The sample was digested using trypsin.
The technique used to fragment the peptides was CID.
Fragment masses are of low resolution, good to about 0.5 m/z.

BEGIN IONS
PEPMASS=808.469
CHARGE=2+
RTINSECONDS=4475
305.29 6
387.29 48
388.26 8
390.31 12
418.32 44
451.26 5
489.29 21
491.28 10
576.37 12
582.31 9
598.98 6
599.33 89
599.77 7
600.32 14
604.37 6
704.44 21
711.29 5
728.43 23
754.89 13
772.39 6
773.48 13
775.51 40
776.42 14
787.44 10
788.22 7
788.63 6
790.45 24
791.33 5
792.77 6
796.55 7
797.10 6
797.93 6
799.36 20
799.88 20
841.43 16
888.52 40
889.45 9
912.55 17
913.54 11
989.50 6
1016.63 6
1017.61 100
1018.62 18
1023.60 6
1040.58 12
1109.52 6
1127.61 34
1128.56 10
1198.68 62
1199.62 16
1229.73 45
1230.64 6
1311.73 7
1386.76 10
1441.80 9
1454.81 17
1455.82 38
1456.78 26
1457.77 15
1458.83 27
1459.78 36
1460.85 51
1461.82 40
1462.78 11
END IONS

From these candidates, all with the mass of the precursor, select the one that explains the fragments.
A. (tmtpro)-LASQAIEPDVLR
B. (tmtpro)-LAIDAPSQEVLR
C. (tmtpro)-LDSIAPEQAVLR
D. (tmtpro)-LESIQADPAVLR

Option A. Ion matches (b and y): 18 for A, 9 for B, 6 for C and 6 for D.

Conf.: 99%
Interpreted peaks: 387.29 [y3]; 388.26 [y3 M+1]; 390.31 [a1]; 418.32 [b1]; 489.29 [b2]; 576.37 [b3]; 582.31 [y5-NH3]; 599.33 [y5]; 599.77 [y11(2+)]; 704.44 [b4]; 711.29 [y6-NH3]; 728.43 [y6]; 775.51 [b5]; 776.42 [b5 M+1]; 799.36 [parent-H2O(2+)]; 841.43 [y7]; 888.52 [b6]; 889.45 [b6 M+1]; 912.55 [y8]; 913.54 [y8 M+1]; 1017.61 [b7]; 1018.62 [b7 M+1]; 1023.60 [y9-NH3]; 1040.58 [y9]; 1109.52 [y10-H2O]; 1127.61 [y10]; 1128.56 [y10 M+1]; 1198.68 [y11]; 1199.62 [y11 M+1]; 1229.73 [b9]; 1230.64 [b9 M+1]; 1311.73 [b10-NH3]; 1441.80 [b11]